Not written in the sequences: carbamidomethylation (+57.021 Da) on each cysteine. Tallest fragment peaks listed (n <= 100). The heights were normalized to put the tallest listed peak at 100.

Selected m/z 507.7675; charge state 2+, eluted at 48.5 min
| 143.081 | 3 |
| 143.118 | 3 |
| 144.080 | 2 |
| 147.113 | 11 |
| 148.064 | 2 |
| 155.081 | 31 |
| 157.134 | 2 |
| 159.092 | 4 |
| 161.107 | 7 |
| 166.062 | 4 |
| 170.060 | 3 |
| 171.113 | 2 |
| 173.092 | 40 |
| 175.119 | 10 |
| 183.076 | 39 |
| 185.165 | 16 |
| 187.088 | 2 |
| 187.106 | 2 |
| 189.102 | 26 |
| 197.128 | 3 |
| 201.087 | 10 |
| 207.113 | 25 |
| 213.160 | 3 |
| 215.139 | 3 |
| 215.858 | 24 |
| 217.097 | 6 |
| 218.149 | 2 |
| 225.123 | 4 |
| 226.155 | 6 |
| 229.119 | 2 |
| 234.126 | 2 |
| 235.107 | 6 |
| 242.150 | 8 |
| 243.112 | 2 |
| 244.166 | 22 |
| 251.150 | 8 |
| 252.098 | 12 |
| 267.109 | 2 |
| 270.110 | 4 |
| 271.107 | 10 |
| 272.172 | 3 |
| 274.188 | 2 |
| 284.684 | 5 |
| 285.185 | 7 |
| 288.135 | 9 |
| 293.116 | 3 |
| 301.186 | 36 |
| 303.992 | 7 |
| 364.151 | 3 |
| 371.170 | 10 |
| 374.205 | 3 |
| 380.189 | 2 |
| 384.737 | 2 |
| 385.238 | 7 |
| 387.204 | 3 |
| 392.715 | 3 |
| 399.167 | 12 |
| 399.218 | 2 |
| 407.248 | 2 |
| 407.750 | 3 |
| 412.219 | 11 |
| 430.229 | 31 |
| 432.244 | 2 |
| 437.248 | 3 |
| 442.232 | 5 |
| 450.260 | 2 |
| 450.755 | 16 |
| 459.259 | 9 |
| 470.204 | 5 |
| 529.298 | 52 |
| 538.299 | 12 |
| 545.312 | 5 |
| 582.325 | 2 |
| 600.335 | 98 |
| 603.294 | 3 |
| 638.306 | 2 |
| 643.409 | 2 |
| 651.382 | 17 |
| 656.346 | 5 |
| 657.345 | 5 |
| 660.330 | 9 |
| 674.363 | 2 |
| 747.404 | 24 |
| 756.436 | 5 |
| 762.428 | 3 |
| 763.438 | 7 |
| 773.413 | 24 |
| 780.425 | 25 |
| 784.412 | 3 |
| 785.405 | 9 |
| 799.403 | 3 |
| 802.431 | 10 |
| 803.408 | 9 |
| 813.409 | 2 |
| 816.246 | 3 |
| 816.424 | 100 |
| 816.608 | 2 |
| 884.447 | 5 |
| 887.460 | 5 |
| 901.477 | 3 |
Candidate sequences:
1. AYEITYVR, probability 90%
Modified residues: none
Molecular formula: C47H71N11O14
Matched intensity: 11%
Taxon: Bos taurus
Measured neutral mass: 1013.520 Da
Residues whose order the peaks leave open: A1-Y2
Fragment assignments: a2 = 207.113 | y6 = 780.425 | y5 = 651.382 | y4 = 538.299 | y1 = 175.119 | b2 = 235.107 | b2-H2O = 217.097 | y3 = 437.248 | b3 = 364.151 | y2 = 274.188

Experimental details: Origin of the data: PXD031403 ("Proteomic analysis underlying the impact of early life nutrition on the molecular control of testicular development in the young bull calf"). Species: Bos taurus. The sample: material: testes parenchyma. Protein cleavage by trypsin. Fragmentation was carried out by HCD, with Q Exactive as the instrument.